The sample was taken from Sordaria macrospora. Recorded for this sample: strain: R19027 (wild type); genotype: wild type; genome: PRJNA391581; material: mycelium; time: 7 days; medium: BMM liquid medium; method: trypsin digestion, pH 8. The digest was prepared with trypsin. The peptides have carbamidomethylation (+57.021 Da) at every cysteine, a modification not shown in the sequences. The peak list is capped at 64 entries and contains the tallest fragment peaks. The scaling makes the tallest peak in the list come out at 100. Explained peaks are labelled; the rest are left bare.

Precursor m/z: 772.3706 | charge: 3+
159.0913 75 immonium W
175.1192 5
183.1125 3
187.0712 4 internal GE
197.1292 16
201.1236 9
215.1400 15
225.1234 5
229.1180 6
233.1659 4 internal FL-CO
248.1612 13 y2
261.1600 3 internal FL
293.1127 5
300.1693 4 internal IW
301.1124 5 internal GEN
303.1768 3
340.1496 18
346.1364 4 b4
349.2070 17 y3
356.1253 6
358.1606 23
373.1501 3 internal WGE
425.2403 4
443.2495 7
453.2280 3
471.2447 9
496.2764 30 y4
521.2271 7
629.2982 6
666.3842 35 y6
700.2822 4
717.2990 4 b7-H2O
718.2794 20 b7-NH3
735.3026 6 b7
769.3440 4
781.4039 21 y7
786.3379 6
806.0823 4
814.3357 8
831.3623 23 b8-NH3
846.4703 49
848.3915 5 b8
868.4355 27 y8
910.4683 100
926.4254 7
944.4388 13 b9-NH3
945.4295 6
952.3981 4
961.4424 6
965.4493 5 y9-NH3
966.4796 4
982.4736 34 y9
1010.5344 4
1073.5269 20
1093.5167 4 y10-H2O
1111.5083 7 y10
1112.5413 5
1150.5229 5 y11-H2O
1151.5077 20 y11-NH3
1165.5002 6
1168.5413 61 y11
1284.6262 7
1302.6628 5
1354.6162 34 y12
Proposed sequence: SGNSQNFLIWGENSDGLFTTK
Confidence in the match: very strong
Competing matches: none
Error: +1.5 ppm
Intensity explained: 55%
From protein: Vacuolar protein sorting/targeting protein 10 (SMACR_04327, A0A8S9A505)
Location: 1206-1226
Measured neutral mass: 2314.090 Da